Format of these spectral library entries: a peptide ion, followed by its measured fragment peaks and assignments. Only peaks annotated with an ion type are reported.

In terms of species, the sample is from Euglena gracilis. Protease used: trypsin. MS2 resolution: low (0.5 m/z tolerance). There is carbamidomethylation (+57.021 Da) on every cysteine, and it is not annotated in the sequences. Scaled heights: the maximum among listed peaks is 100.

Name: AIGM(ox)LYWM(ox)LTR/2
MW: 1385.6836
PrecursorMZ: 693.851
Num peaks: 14
389.2 34 b4 or y3
502.2 14 b5
536.3 55 y4
537.3 24 y4 13C
602.3 44 y9^2+
658.3 45 y10^2+
665.3 17 b6
722.3 90 y5
885.4 100 y6
886.4 53 y6 13C
998.5 80 y7
999.5 49 y7 13C
1202.6 49 y9
1203.6 35 y9 13C
P(correct): 0.99

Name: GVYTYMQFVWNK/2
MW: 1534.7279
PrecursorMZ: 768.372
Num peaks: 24
320.1 20 b3
403.2 17 b4-18
421.2 21 b4
447.2 72 y3
448.2 18 y3 13C
546.3 54 y4
558.8 16 y8^2+
566.2 47 b5-18
584.2 14 b5
681.3 13 y10-18^2+
690.8 20 y10^2+
693.4 50 y5
694.3 24 y5 13C
715.3 29 b6
759.3 27 prec-18^2+
821.4 53 y6
952.5 100 y7
953.5 64 y7 13C
990.4 12 b8
1089.5 11 b9
1115.5 73 y8
1116.5 55 y8 13C
1216.6 25 y9
1217.6 21 y9 13C
P(correct): 0.99

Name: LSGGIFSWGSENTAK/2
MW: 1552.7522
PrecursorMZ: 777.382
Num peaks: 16
287.1 16 a4
315.1 17 b4
400.2 37 a5
428.2 21 b5
563.8 18 y10^2+
575.3 24 b6
644.3 21 b7-18
649.3 39 y6
662.3 16 b7
706.3 100 y7
707.3 15 y7 13C
720.8 21 y14^2+
768.4 40 prec-18^2+
892.4 20 y8
979.4 48 y9
1126.5 44 y10
P(correct): 0.99